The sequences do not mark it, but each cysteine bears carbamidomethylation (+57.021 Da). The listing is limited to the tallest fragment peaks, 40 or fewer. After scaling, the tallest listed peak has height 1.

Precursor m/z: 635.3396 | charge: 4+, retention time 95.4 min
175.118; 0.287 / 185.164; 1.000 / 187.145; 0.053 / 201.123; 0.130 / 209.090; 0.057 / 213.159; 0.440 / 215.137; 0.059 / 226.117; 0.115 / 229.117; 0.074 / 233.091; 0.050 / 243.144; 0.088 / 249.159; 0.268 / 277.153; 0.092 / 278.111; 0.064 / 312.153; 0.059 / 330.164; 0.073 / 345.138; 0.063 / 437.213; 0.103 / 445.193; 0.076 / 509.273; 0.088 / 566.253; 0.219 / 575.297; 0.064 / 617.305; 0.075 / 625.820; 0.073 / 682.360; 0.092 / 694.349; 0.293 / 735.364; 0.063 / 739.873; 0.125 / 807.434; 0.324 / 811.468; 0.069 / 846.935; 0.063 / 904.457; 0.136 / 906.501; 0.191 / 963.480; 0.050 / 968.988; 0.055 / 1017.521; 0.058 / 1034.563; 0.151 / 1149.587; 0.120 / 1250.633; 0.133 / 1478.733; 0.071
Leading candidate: IVIYNKDTIDLTDQVIKEFDR, confident
Modifications: none; Monoisotopic mass: 2537.3377 Da; Precursor neutral mass: 2537.329 Da
Explained peaks:
175.118; 0.287 y1 / 185.164; 1.000 a2 / 187.145; 0.053 int(TI-28) / 201.123; 0.130 int(ID-28) / 209.090; 0.057 unknown / 213.159; 0.440 b2 / 215.137; 0.059 int(TI) / 226.117; 0.115 unknown / 229.117; 0.074 int(ID) / 233.091; 0.050 unknown / 243.144; 0.088 int(NK) / 249.159; 0.268 int(IY-28) / 277.153; 0.092 int(IY) / 278.111; 0.064 int(YN) / 312.153; 0.059 int(DTI-18) / 330.164; 0.073 int(DTI) / 345.138; 0.063 int(TDQ) / 437.213; 0.103 y3 / 445.193; 0.076 int(DTID) / 509.273; 0.088 y8-17^2 / 566.253; 0.219 y4 / 575.297; 0.064 y9^2 / 617.305; 0.075 y10-17^2 / 625.820; 0.073 y10^2 / 682.360; 0.092 y11^2 / 694.349; 0.293 y5 / 735.364; 0.063 unknown / 739.873; 0.125 y12^2 / 807.434; 0.324 y6 / 811.468; 0.069 unknown / 846.935; 0.063 y14^2 / 904.457; 0.136 y15^2 / 906.501; 0.191 y7 / 963.480; 0.050 unknown / 968.988; 0.055 unknown / 1017.521; 0.058 unknown / 1034.563; 0.151 y8 / 1149.587; 0.120 y9 / 1250.633; 0.133 y10 / 1478.733; 0.071 y12

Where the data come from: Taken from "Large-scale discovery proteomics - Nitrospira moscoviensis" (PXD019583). Source species: Nitrospira moscoviensis. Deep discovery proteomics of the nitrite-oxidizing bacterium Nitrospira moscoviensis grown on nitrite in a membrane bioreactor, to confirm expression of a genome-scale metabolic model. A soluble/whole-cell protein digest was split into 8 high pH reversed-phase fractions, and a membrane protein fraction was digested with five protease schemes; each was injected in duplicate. Sample conditions: run type: fraction series; strain: M-1; genome: NZ_CP011801.1; material: cells; medium: NOB mineral salts medium with nitrite; setting: membrane bioreactor, steady state; extract: soluble protein fraction, high pH reversed-phase fractionated; fraction: high pH fraction 6. For digestion, trypsin was used. The instrument used was Q Exactive.